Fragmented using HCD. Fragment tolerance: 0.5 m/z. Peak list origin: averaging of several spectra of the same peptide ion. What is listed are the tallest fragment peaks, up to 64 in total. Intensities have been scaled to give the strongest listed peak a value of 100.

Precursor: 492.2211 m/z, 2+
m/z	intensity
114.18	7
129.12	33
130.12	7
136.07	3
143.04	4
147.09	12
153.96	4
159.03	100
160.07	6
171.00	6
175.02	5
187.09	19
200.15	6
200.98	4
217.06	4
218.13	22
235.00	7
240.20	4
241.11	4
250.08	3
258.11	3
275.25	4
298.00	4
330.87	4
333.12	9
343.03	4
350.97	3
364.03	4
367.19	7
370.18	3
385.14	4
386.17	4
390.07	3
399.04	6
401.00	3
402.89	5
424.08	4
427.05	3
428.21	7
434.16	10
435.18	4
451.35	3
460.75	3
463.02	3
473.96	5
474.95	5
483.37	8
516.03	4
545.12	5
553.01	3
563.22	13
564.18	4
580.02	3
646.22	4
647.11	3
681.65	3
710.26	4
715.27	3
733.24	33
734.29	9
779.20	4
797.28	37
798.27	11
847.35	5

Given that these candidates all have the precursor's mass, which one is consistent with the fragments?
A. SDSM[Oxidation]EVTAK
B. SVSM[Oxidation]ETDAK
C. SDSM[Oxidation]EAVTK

SVSM[Oxidation]ETDAK, candidate B.

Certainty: very high, 99%
Fragment ions:
* 159.03 = a2
* 797.28 = y7
* 129.12 = y1-H2O
* 218.13 = y2
* 187.09 = b2
* 563.22 = y5
* 147.09 = y1
* 798.27 = y7 iso1
* 434.16 = y4
* 333.12 = y3
* 200.15 = y2-H2O
* 710.26 = y6
* 564.18 = y5 iso1
* 435.18 = y4 iso1